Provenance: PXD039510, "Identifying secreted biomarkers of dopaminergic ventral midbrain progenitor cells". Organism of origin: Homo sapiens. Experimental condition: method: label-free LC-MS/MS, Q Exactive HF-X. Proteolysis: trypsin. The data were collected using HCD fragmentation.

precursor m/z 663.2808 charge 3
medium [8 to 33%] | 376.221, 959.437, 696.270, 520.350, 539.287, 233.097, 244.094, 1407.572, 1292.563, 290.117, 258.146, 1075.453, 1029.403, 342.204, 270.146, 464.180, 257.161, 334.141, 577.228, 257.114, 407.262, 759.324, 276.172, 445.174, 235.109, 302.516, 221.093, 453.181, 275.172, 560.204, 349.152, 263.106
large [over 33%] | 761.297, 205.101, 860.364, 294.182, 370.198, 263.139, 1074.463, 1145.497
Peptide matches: {"TMGYQDFADVVC[Cysteinyl]YTQK": "90%"}
Modifications: cysteinylation on C12 | Formula: C85H126N20O29S3 | Bonds covered: 12 of 15 | From protein: Complement factor I (CFI, P05156) | Protein positions: 203-218 | Measured neutral mass: 1986.821 Da
Peak annotations: 275.172 y2, 376.221 y3, 539.287 y4, 270.146 y4^2, 761.297 y5, 860.364 y6, 959.437 y7, 1074.463 y8, 1145.497 y9, 1292.563 y10, 233.097 b2, 290.117 b3, 453.181 b4, 696.270 b6, 1029.403 b9, 257.161 y2-18, 258.146 y2-17, 759.324 y12-18^2, 205.101 a2, 221.093 GY internal, 244.094 QD internal, 334.141 DFA internal, 349.152 GYQ internal, 464.180 GYQD internal